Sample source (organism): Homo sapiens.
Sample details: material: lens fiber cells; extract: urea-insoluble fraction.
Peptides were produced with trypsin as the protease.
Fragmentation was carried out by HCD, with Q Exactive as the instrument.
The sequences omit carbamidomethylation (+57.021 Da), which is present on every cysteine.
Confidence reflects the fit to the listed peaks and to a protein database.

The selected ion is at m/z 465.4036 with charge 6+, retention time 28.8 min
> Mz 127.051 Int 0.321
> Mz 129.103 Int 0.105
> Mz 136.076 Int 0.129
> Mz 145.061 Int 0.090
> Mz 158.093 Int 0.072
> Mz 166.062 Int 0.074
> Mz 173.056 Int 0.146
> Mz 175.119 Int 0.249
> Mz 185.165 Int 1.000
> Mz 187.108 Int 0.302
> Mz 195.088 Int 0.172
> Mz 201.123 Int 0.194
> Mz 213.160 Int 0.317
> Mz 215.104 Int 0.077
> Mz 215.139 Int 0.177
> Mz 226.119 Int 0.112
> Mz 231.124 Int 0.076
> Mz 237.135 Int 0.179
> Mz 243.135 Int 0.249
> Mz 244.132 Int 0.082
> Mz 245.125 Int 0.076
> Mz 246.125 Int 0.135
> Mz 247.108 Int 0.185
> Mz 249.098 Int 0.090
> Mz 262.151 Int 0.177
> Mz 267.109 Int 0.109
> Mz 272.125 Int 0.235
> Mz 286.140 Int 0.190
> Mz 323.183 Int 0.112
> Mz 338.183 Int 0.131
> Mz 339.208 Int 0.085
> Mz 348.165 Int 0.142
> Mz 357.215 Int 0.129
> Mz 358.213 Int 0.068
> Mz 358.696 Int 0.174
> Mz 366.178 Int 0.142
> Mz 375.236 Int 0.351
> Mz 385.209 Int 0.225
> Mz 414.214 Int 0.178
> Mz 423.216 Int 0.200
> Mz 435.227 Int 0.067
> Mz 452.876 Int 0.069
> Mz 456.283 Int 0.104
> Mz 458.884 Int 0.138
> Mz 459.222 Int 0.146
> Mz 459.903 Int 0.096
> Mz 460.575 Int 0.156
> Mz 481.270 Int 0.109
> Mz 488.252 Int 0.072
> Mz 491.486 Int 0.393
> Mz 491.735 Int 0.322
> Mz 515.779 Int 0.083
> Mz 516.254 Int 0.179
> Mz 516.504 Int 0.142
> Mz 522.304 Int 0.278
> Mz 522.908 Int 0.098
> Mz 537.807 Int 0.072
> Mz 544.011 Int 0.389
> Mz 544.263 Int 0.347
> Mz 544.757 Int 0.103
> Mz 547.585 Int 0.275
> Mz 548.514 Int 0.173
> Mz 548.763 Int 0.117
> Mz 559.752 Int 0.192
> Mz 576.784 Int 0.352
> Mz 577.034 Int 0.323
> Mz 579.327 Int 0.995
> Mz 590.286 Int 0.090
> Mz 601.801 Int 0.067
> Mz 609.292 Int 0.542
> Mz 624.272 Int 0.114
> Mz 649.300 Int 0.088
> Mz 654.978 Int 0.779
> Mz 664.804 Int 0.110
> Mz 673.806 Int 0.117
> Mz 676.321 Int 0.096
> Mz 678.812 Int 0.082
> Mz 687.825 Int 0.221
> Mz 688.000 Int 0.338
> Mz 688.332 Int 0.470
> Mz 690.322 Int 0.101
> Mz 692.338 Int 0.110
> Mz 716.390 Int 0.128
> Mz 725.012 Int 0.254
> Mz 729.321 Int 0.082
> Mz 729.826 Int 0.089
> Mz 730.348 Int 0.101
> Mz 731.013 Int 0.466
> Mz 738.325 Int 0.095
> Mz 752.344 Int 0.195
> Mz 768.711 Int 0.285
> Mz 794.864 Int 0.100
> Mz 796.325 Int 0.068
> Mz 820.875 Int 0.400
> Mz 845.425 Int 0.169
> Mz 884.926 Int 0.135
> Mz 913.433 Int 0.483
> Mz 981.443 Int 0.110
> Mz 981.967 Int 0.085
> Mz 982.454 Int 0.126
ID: VLGDVIEVHGKHEERQ[Deamidated]DEHGFISR
ID confidence: fairly confident, 90%
Modifications: deamidation on Q16 | Theoretical neutral mass: 2786.3736 Da | Share of listed intensity explained: 63% | Taxon: Homo sapiens | Observed mass: 2786.378 Da | Order taken from the database: V1-L2, G3-D4, E14-D17
Interpreted peaks:
a2 185.165
y5 579.327
y16³⁺ 654.978
y15³⁺ 609.292
y15²⁺ 913.433
y17³⁺ M+1 688.332
y18³⁺ 731.013
y13²⁺ 820.875
y3 375.236
y17³⁺ 688.000
b2 213.160
int. DV-CO 187.108
y19³⁺ 768.711
y4 522.304
y13³⁺ 547.585
y1 175.119
int. IE 243.135
int. GDV 272.125
b4 385.209
y11²⁺ 687.825
y7²⁺ 423.216
y12²⁺ 752.344
int. IS 201.123
int. LGD 286.140
int. VH 237.135
y7-H2O²⁺ 414.214
int. IE-CO 215.139
y2 262.151
y6²⁺ 358.696
int. HG 195.088
y7 845.425
y11³⁺ M+1 459.222
int. GD 173.056
int. EVH-H2O 348.165
int. EVH 366.178
y11³⁺ 458.884
y14²⁺ 884.926
a4 357.215
y6 716.390
int. HGK 323.183
int. HE 267.109
int. GD-CO 145.061
int. HE-H2O 249.098
y14³⁺ 590.286
y16²⁺ 981.967
int. DV 215.104
y2-NH3 245.125
y1-NH3 158.093
y3-NH3 358.213